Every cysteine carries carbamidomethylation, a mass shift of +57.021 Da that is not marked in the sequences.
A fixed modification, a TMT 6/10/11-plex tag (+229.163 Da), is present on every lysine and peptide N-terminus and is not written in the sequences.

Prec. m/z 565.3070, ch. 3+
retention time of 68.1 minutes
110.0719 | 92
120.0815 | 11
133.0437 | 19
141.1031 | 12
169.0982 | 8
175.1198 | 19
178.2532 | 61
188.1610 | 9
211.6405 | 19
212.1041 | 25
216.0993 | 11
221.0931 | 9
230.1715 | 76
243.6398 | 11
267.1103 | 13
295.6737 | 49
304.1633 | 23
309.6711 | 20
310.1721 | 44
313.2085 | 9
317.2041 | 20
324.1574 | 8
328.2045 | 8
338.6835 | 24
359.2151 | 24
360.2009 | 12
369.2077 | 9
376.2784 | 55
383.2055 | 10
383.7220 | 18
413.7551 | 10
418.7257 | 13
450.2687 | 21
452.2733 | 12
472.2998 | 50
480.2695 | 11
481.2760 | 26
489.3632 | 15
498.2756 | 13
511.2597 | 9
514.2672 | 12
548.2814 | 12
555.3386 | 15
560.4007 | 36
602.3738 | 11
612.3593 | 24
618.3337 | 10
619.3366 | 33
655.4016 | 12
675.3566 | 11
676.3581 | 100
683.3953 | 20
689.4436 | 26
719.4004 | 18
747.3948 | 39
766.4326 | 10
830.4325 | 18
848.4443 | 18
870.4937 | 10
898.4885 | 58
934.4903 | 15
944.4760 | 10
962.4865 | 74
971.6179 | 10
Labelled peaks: 175.1198 (y1), 304.1633 (y2), 481.2760 (b3), 618.3337 (b4), 309.6711 (b4++), 383.2055 (b5++), 418.7257 (b6++), 514.2672 (y4-H2O), 747.3948 (b5-H2O), 110.0719 (H immonium), 120.0815 (F immonium), 230.1715 (intact tag)
Likeliest peptide: GHGHFAVLNLDER (very strong)
Chemical formula: C72[13C]4H117N22[15N]O21; Error: +5.5 ppm; Share of listed intensity explained: 23%; Bond coverage: 6 of 12; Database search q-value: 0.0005; Protein: Xanthine dehydrogenase (Dhaf_3138, B8G0A0); Location: 175-187; Neutral mass: 1692.899 Da; Order not fixed by the main ion series: G1-G3, V7-D11

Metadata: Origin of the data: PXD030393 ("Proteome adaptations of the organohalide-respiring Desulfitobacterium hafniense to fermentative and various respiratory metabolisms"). Sample organism: Desulfitobacterium hafniense DCB-2. Conditions of this sample: strain: DCB-2; material: cells; extract: OFF-Gel peptide fraction; fraction: 07. Enzymatic digestion was performed using trypsin. The mass spectrometer used was Orbitrap Fusion Lumos, with HCD as the fragmentation method.